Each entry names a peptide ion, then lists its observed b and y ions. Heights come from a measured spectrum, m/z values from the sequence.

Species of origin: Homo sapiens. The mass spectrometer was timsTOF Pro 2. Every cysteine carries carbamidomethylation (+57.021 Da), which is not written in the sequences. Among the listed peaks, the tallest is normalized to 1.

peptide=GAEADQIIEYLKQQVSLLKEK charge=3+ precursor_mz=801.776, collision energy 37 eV
258.108;0.225 <b3>
276.155;0.115 <y2>
329.146;0.250 <b4>
404.250;0.201 <y3>
444.173;0.286 <b5>
472.792;0.101 <y8 2+>
517.334;0.159 <y4>
572.231;0.176 <b6>
600.869;0.288 <y10 2+>
630.419;0.152 <y5>
657.411;0.241 <y11 2+>
685.315;0.251 <b7>
717.451;0.412 <y6>
730.375;0.220 <b13 2+>
738.943;0.173 <y12 2+>
794.404;0.147 <b14 2+>
798.399;0.127 <b8>
803.464;0.370 <y13 2+>
816.519;0.265 <y7>
860.006;1.000 <y14 2+>
916.548;0.749 <y15 2+>
927.442;0.115 <b9>
944.578;0.192 <y8>
980.578;0.267 <y16 2+>
1000.539;0.087 <b18 2+>
1038.091;0.147 <y17 2+>
1072.636;0.101 <y9>
1073.609;0.447 <y18 2+>
1090.505;0.255 <b10>
1129.107;0.145 <b20 2+>
1138.131;0.386 <y19 2+>
1200.731;0.092 <y10>
1203.589;0.105 <b11>

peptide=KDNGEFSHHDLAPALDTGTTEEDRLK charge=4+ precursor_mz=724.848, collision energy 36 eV
266.166;0.589 <y4 2+>
358.172;0.390 <b3>
416.298;0.037 <y3>
458.201;0.311 <b8 2+>
584.244;0.623 <b10 2+>
660.367;0.519 <y5>
676.305;1.000 <b12 2+>
689.346;0.577 <y12 2+>
724.831;0.593 <b13 2+>
724.865;0.340 <y13 2+>
760.350;0.427 <b14 2+>
773.391;0.344 <y14 2+>
778.337;0.249 <b7>
789.410;0.789 <y6>
874.405;0.382 <b16 2+>
890.458;0.257 <y7>
915.396;0.340 <b8>
991.505;0.315 <y8>
1048.527;0.178 <y9>
1149.575;0.208 <y10>
1264.602;0.386 <y11>

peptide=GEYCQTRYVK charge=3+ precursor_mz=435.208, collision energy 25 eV
246.181;0.658 <y2>
397.730;0.963 <y6 2+>
477.745;0.911 <y7 2+>
559.277;1.000 <y8 2+>
565.346;0.610 <y4>
666.393;0.458 <y5>
794.452;0.516 <y6>
895.373;0.290 <b7>
954.483;0.311 <y7>

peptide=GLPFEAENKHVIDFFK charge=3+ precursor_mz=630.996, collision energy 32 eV
294.181;0.414 <y2>
441.250;0.352 <y3>
453.248;0.238 <y7 2+>
556.277;0.418 <y4>
574.317;0.496 <y9 2+>
611.814;0.488 <b11 2+>
638.838;0.520 <y10 2+>
669.361;0.371 <y5>
674.356;0.332 <y11 2+>
725.870;0.410 <b13 2+>
738.878;1.000 <y12 2+>
768.429;0.316 <y6>
812.412;0.574 <y13 2+>
860.938;0.824 <y14 2+>
905.488;0.293 <y7>
1033.583;0.230 <y8>
1147.626;0.121 <y9>

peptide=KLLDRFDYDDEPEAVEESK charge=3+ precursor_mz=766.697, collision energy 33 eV
444.719;0.941 <y8 2+>
444.751;0.493 <b7 2+>
470.297;0.468 <b4>
492.230;0.597 <y4>
583.796;0.864 <b9 2+>
591.298;0.584 <y5>
641.309;0.916 <b10 2+>
662.336;0.266 <y6>
705.799;0.545 <y12 2+>
705.830;1.000 <b11 2+>
773.467;0.474 <b6>
791.378;0.448 <y7>
854.397;0.649 <b14 2+>
888.431;0.487 <y8>
888.494;0.422 <b7>
968.452;0.721 <b16 2+>
1028.953;0.734 <y17 2+>
1085.495;0.500 <y18 2+>
1166.584;0.461 <b9>
1281.611;0.344 <b10>
1410.591;0.442 <y12>
1410.654;0.370 <b11>

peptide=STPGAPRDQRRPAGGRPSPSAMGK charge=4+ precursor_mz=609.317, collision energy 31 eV
335.175;0.513 <y3>
558.285;0.162 <y12 2+>
611.824;1.000 <b11 2+>
752.890;0.662 <b15 2+>
782.379;0.682 <b8>

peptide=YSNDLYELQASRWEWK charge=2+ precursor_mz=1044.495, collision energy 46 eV
480.173;0.721 <b4>
648.314;0.582 <y4>
804.415;1.000 <y5>
885.362;0.477 <b7>
891.447;0.628 <y6>
998.447;0.267 <b8>
1090.543;0.570 <y8>
1203.627;0.768 <y9>
1332.670;0.465 <y10>
1608.817;0.721 <y12>

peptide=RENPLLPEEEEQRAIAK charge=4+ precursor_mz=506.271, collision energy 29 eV
400.194;1.000 <b3>
497.247;0.476 <b4>
537.283;0.446 <y9 2+>
601.804;0.225 <y10 2+>
610.331;0.463 <b5>
650.331;0.887 <y11 2+>
706.873;0.485 <y12 2+>
723.415;0.693 <b6>
815.473;0.190 <y7>
944.516;0.195 <y8>
1073.559;0.446 <y9>
1202.601;0.147 <y10>

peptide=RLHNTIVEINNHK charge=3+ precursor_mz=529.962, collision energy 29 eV
261.151;0.520 <b4 2+>
270.192;0.524 <b2>
284.172;0.344 <y2>
311.675;0.244 <b5 2+>
313.174;0.240 <y5 2+>
368.217;0.704 <b6 2+>
398.215;0.360 <y3>
407.251;0.412 <b3>
417.751;0.656 <b7 2+>
427.230;0.436 <y7 2+>
482.272;0.504 <b8 2+>
483.772;0.492 <y8 2+>
512.258;0.484 <y4>
521.294;0.336 <b4>
595.836;0.348 <b10 2+>
622.342;1.000 <b5>
625.342;0.548 <y5>
652.857;0.552 <b11 2+>
721.387;0.588 <b12 2+>
735.426;0.252 <b6>
754.384;0.200 <y6>
834.494;0.364 <b7>
853.453;0.704 <y7>
963.537;0.384 <b8>
966.537;0.536 <y8>
1067.584;0.364 <y9>
1076.621;0.204 <b9>
1181.627;0.232 <y10>
1190.664;0.240 <b10>

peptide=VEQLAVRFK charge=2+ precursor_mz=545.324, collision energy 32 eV
294.181;0.332 <y2>
357.177;1.000 <b3>
450.282;0.488 <y3>
470.261;0.308 <b4>
541.298;0.246 <b5>
549.351;0.211 <y4>
620.388;0.941 <y5>
640.366;0.204 <b6>
733.472;0.720 <y6>
861.531;0.875 <y7>
990.573;0.131 <y8>